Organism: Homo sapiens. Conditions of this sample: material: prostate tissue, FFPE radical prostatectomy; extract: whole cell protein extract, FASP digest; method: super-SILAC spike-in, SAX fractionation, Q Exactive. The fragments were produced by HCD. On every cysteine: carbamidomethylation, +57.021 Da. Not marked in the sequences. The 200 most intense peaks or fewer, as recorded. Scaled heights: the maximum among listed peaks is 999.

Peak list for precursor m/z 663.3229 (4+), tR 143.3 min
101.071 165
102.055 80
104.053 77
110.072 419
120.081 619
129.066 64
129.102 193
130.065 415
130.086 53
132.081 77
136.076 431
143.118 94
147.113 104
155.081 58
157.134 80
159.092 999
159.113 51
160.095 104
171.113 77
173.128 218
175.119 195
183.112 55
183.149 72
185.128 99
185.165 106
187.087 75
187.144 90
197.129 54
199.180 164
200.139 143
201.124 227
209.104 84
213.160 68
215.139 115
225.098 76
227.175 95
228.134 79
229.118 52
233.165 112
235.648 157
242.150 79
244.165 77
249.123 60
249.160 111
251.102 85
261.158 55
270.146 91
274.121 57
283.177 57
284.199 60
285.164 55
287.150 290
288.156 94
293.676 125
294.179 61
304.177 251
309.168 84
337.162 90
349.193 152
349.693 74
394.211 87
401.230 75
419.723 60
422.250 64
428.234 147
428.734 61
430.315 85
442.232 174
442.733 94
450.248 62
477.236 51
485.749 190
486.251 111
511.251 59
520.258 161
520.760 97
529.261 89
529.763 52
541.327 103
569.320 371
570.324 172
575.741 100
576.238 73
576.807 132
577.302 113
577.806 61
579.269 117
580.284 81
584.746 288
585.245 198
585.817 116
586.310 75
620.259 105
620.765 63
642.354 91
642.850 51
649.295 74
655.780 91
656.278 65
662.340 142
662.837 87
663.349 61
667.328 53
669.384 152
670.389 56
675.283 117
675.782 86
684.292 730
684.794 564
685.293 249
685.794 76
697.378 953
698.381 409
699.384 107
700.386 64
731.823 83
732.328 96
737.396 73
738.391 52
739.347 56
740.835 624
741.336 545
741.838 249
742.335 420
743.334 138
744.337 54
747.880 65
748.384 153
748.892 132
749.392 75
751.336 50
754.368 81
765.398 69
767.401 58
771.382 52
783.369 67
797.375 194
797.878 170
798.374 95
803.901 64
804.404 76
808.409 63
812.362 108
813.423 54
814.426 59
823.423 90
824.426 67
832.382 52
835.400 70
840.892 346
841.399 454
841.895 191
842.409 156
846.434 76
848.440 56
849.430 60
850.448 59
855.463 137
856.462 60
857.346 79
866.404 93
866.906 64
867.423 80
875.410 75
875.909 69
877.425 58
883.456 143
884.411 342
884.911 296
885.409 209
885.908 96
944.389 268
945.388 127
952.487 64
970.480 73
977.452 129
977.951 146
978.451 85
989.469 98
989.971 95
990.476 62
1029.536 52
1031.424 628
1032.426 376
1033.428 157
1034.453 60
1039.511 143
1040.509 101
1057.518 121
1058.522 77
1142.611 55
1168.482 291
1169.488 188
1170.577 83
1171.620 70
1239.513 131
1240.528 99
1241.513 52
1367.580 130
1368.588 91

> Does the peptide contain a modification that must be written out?
Negative.

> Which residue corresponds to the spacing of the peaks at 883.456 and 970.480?
The difference is 87.024, which corresponds to serine (S), residue mass 87.032.

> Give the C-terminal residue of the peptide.
R, arginine.

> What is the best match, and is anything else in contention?
FRPPAQWSSLLGAAHSSDYSMWR, 99%

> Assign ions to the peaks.
m/z 101.071: Imm-Q
m/z 104.053: Imm-M
m/z 110.072: Imm-H
m/z 120.081: Imm-F
m/z 129.066: internal-GA
m/z 136.076: Imm-Y
m/z 143.118: internal-LG-CO
m/z 159.092: Imm-W
m/z 160.095: Imm-W 13C
m/z 171.113: internal-LG
m/z 173.128: internal-SL-CO
m/z 175.119: y1
m/z 183.112: internal-SL-H2O
m/z 199.180: internal-LL-CO
m/z 201.124: internal-SL
m/z 209.104: internal-AH
m/z 225.098: internal-HS
m/z 227.175: internal-LL
m/z 242.150: internal-LGA
m/z 251.102: internal-YS
m/z 270.146: internal-SSL-H2O
m/z 284.199: internal-LLG
m/z 285.164: b5++
m/z 287.150: b2-NH3
m/z 288.156: internal-SSL
m/z 304.177: b2
m/z 337.162: internal-GAAH
m/z 349.193: b6++
m/z 349.693: b6++ 13C
m/z 394.211: internal-PPAQ
m/z 401.230: b3
m/z 422.250: internal-RPPA
m/z 442.232: b7++
m/z 442.733: b7++ 13C
m/z 477.236: b8-NH3++
m/z 485.749: b8++
m/z 486.251: b8++ 13C
m/z 520.258: b9-H2O++
m/z 520.760: b9-H2O++ 13C
m/z 529.261: b9++
m/z 529.763: b9++ 13C
m/z 541.327: a5
m/z 569.320: b5
m/z 570.324: b5 13C
m/z 575.741: y9-H2O++
m/z 576.238: y9-H2O++ 13C
m/z 576.807: b10-H2O++
m/z 579.269: y4
m/z 580.284: internal-PPAQW
m/z 584.746: y9++
m/z 585.245: y9++ 13C
m/z 620.259: y10++
m/z 620.765: y10++ 13C
m/z 642.354: b11++
m/z 642.850: b11++ 13C
m/z 655.780: y11++
m/z 656.278: y11++ 13C
m/z 669.384: a6
m/z 670.389: a6 13C
m/z 675.283: y12-H2O++
m/z 675.782: y12-H2O++ 13C
m/z 684.292: y12++
m/z 684.794: y12++ 13C
m/z 685.293: y12++ 13C2
m/z 685.794: y12++ 13C3
m/z 697.378: b6
m/z 698.381: b6 13C
m/z 699.384: b6 13C2
m/z 700.386: b6 13C3
m/z 731.823: y13-H2O++
m/z 732.328: y13-NH3++
m/z 740.835: y13++
m/z 741.336: y13++ 13C
m/z 741.838: y13++ 13C2
m/z 742.335: y13++ 13C3
m/z 797.375: y14++
m/z 797.878: y14++ 13C
m/z 798.374: y14++ 13C2
m/z 832.382: y15-NH3++
m/z 840.892: y15++
m/z 841.399: y15++ 13C
m/z 841.895: y15++ 13C2
m/z 855.463: a7
m/z 856.462: a7 13C
m/z 875.410: y16-H2O++
m/z 875.909: y16-H2O++ 13C
m/z 883.456: b7
m/z 884.411: y16++
m/z 884.911: y16++ 13C
m/z 885.409: y16++ 13C2
m/z 885.908: y16++ 13C3
m/z 944.389: y7
m/z 945.388: y7 13C
m/z 952.487: b8-H2O
m/z 970.480: b8
m/z 977.452: y17++
m/z 977.951: y17++ 13C
m/z 978.451: y17++ 13C2
m/z 1031.424: y8
m/z 1032.426: y8 13C
m/z 1033.428: y8 13C2
m/z 1039.511: b9-H2O
m/z 1040.509: b9-H2O 13C
m/z 1057.518: b9
m/z 1058.522: b9 13C
m/z 1168.482: y9
m/z 1169.488: y9 13C
m/z 1239.513: y10
m/z 1367.580: y12
m/z 1368.588: y12 13C

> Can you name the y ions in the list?
y1, y4, y7, y8, y9, y10, y11, y12, y13, y14, y15, y16 and y17.

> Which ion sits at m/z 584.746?
m/z 584.746 corresponds to y9++, i.e. the last 9 residues (HSSDYSMWR), charge 2+.